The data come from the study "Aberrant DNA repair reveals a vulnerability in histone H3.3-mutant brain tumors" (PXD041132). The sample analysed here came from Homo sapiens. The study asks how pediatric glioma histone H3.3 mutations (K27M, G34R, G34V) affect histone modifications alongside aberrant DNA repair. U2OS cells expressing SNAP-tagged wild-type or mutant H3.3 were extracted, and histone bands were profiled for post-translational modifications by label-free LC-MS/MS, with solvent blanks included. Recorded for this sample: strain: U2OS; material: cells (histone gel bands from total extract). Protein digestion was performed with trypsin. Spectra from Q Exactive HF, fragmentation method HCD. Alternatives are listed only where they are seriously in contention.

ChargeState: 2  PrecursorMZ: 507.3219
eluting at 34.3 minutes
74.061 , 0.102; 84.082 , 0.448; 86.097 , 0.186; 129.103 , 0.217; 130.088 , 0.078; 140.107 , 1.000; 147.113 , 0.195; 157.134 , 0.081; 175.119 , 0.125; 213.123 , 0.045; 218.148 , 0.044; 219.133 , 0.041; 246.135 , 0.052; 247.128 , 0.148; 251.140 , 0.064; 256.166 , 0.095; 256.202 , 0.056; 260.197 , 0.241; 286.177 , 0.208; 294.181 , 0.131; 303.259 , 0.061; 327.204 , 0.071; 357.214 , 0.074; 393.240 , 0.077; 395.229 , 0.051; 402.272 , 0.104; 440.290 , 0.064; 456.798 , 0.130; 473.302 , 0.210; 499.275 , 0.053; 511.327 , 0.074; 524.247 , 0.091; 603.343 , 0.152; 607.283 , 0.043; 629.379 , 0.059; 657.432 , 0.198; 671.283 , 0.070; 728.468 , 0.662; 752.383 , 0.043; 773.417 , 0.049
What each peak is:
| m/z | ion |
|---|---|
| 147.113 | y1 +K |
| 657.432 | y5 |
| 728.468 | y6 +A |
| 456.798 | y7²⁺ +K(prop) |
| 286.177 | b2 +TK(prop) |
| 357.214 | b3 +A |
| 129.103 | y1-H2O |
| 130.088 | y1-NH3 |
| 74.061 | a1 |
| 327.204 | internal QVV |
| 440.290 | internal K(prop)AK(prop) |
| 511.327 | internal K(prop)QVV |
| 84.082 | Imm-K-NH3 |
Candidate sequences:
- TK(prop)AK(prop)QVVK	high
Theoretical neutral mass: 1012.6281 Da | Mass error: +1.1 ppm | Explained intensity: 43% | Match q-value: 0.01 | Protein match: Formin-2 (FMN2, Q9NZ56) | Location: 1351-1358 | Species: Homo sapiens | Observed mass: 1012.629 Da